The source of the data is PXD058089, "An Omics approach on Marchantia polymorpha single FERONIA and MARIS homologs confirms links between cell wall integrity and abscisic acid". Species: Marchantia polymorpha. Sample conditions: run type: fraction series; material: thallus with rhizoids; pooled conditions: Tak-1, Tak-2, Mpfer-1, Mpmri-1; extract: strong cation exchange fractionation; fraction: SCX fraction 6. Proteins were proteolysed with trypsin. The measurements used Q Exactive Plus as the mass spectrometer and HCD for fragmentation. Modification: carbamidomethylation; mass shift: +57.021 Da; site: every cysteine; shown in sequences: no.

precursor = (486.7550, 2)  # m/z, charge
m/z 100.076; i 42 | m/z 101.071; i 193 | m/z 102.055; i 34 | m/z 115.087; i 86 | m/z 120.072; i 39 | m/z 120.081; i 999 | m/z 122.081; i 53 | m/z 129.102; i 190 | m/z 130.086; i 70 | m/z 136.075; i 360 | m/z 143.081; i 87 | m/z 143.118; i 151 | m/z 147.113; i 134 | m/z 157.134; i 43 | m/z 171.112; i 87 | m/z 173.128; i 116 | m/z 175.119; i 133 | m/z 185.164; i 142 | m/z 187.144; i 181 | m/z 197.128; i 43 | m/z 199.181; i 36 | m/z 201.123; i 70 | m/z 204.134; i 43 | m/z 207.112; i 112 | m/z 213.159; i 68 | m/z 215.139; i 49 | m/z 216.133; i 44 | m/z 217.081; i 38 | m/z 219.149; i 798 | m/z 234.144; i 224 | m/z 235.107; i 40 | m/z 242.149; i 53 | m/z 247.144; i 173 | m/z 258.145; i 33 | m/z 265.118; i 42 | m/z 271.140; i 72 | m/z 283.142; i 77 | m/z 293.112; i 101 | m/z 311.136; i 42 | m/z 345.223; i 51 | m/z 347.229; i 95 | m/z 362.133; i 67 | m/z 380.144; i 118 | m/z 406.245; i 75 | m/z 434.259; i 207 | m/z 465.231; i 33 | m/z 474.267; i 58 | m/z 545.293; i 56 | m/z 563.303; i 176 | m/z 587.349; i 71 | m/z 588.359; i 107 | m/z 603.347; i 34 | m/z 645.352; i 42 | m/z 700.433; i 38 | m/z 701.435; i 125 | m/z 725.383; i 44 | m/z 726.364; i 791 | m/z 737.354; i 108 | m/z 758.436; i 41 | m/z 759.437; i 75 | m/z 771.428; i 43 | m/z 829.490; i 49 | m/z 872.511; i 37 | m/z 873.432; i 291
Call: VFYESLSK 99%
Modified residues: none
Monoisotopic mass: 971.4964 Da
Precursor mass error: -1.0 ppm
Measured neutral mass: 971.495 Da
Residues whose order the peaks leave open: none
Identified fragments:
- immonium E, 102.055
- immonium F, 120.081
- y1-H2O, 129.102
- y1-NH3, 130.086
- immonium Y, 136.075
- y1, 147.113
- int(SL-CO), 173.128
- int(SL), 201.123
- y2-H2O, 216.133
- int(ES), 217.081
- a2, 219.149
- y2, 234.144
- b2, 247.144
- int(YE-CO), 265.118
- int(FY-CO), 283.142
- int(YE), 293.112
- int(FY), 311.136
- y3, 347.229
- int(YES-H2O), 362.133
- int(YES), 380.144
- y4, 434.259
- y5-H2O, 545.293
- y5, 563.303
- y6, 726.364
- y7, 873.432
Likely interfering peptide: AAQIIEGIR, charge 2, m/z 485.79; its peaks: b2 143.081, y1 175.119, b3 271.140, y3 345.223, y4 474.267, y5 587.349, y6 700.433